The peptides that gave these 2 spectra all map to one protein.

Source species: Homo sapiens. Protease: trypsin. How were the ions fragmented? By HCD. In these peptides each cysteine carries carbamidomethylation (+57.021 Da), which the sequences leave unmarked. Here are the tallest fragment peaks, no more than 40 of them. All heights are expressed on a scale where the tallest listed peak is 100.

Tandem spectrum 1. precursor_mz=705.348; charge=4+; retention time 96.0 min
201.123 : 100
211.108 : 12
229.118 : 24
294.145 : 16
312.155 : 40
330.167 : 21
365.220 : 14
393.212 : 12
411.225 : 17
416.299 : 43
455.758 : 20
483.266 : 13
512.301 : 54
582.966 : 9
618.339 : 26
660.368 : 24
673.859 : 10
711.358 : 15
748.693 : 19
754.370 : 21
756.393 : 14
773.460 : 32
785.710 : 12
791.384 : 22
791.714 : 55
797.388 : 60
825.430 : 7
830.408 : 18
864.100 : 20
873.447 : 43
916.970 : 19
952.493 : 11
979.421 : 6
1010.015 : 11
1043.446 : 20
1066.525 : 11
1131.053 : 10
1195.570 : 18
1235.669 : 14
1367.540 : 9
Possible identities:
#1 EVTVEENNASPHFEPDLHIEDLRK: almost certain
Ions assigned: {"a2": 201.123, "y20^3": 797.388, "y8^2": 512.301, "y14^2": 873.447, "y3": 416.299, "b3-H2O": 312.155, "y6": 773.460, "y10^2": 618.339, "b2": 229.118, "y5": 660.368, "y19^3": 754.370, "b3": 330.167, "y7^2": 455.758, "y22^3": 864.100, "y15^2": 916.970, "y20^2": 1195.570, "y21^3": 830.408, "b4-H2O": 411.225, "y18^3": 711.358, "y12^2": 756.393, "y10": 1235.669, "b2-H2O": 211.108, "y18^2": 1066.525, "y16^2": 952.493, "y11-H2O^2": 673.859, "y19^2": 1131.053}

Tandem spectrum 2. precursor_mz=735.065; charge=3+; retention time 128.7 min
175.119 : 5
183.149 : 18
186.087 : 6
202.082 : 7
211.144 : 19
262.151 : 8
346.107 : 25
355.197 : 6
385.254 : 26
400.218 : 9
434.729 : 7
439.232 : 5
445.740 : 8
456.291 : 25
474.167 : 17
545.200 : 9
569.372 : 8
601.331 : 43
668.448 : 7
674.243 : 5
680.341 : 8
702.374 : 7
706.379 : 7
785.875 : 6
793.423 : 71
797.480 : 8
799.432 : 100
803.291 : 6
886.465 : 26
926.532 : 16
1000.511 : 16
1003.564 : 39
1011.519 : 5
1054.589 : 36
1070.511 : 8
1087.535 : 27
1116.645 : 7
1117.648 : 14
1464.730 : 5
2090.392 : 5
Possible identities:
#1 KYFPSGIPLLSNSPTPLESR: almost certain
Ions assigned: {"y7": 799.432, "b7": 793.423, "y5": 601.331, "b9": 1003.564, "y10": 1087.535, "y8": 886.465, "internal IP": 211.144, "internal IP-CO": 183.149, "y9": 1000.511, "y7^2": 400.218, "y2": 262.151, "y10-NH3": 1070.511, "b8^2": 445.740, "b6": 680.341, "internal SN": 202.082, "b10": 1116.645, "y8-H2O^2": 434.729, "y6": 702.374, "internal PSGI": 355.197, "y1": 175.119, "b3": 439.232}

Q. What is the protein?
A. Centrosomal protein of 164 kDa (CEP164, Q9UPV0).

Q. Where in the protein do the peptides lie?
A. EVTVEENNASPHFEPDLHIEDLRK (1045-1068), KYFPSGIPLLSNSPTPLESR (1362-1381).

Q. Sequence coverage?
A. The covered part amounts to 44 of 1460 residues (3%).